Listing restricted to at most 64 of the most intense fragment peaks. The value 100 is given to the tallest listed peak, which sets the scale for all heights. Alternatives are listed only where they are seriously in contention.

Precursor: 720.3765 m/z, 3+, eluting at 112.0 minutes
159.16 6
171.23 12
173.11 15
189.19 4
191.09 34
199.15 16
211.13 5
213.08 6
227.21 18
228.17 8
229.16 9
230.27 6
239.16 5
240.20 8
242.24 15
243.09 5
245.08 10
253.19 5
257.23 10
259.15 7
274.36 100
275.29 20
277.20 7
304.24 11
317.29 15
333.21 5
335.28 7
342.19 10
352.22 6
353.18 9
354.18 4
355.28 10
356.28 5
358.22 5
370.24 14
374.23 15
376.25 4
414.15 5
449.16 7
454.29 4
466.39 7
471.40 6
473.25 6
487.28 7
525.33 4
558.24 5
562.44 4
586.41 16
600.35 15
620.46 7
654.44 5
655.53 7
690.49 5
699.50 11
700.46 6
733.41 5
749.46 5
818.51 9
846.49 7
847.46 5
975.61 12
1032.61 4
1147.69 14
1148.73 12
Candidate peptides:
#1 ILDEEVFEGDIQQLLIIGD - 0.99
Modified residues: none
Molecular formula: C97H155N21O34
Calculated monoisotopic mass: 2158.1045 Da
Intensity explained: 31%
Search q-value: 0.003
Precursor neutral mass: 2158.108 Da
Cleavage: one end was not made by the enzyme
Peak labels:
191.09  y2
227.21  b2
199.15  a2
600.35  b5
173.11  y2-H2O
1147.69  b10
1148.73  b10 iso1
975.61  b8
699.50  b6
304.24  y3
342.19  b3
818.51  a7
846.49  b7
700.46  b6 iso1
471.40  b4
847.46  b7 iso1
1032.61  b9

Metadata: Protease: trypsin. Fragmented using HCD. Fragment m/z values are accurate only to about 0.5.